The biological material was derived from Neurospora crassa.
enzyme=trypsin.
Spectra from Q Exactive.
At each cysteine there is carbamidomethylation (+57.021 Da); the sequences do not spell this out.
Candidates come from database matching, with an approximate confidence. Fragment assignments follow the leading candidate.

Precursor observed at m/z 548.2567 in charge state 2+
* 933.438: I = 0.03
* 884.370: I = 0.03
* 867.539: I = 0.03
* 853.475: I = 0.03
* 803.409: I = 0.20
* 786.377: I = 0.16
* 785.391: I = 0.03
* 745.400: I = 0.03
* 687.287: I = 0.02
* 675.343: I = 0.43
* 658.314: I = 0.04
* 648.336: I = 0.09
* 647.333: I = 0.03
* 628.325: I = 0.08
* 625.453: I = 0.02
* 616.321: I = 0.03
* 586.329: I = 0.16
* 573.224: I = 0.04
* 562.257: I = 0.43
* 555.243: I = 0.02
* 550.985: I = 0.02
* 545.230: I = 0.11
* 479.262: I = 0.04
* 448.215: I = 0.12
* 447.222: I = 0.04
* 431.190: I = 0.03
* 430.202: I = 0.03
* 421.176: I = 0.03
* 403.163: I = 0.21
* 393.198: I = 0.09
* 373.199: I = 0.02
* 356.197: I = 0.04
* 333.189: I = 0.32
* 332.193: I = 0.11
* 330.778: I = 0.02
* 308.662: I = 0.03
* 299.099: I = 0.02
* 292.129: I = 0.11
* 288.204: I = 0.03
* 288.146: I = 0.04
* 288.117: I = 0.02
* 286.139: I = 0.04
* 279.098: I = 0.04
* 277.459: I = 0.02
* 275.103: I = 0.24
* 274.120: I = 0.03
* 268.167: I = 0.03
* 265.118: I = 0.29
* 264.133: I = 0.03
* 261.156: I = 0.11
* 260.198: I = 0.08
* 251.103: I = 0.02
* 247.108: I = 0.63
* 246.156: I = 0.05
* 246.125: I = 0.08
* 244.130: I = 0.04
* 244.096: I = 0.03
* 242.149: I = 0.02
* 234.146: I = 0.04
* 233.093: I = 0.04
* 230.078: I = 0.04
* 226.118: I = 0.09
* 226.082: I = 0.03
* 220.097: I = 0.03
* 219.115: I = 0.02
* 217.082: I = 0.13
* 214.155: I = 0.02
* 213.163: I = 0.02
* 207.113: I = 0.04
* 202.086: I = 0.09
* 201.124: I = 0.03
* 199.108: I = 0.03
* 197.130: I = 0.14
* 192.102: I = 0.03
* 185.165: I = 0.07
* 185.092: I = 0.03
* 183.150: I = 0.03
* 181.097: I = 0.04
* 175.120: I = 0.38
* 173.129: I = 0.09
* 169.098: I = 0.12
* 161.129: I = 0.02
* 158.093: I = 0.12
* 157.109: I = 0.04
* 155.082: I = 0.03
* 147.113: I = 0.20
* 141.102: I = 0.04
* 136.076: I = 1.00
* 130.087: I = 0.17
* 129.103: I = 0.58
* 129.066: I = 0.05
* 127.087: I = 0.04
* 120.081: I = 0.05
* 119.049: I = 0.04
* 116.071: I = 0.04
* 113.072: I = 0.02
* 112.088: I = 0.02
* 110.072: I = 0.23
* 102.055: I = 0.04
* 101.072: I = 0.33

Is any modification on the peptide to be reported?
No, nothing to report.

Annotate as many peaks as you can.
175.120 y1 +R
246.156 y2 +A
333.189 y3 +S
448.215 y4 +D
562.257 y5 +N
675.343 y6 +L
803.409 y7 +Q
421.176 b3 +EYQ
157.109 y1-H2O
158.093 y1-NH3
430.202 y4-H2O
431.190 y4-NH3
545.230 y5-NH3
658.314 y6-NH3
785.391 y7-H2O
786.377 y7-NH3
393.198 y7-H2O^2
275.103 b2-H2O
403.163 b3-H2O
102.055 a1
265.118 a2
214.155 internal-QL-CO
230.078 internal-ND
242.149 internal-QL
264.133 internal-YQ-CO
292.129 internal-YQ
101.072 Q immonium
112.088 R-NH3 immonium
136.076 Y immonium

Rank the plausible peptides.
1) EYQLNDSAR, 0.99

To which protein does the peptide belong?
Guanine nucleotide-binding protein alpha-1 subunit (gna-1, Q05425), residues 145 to 153.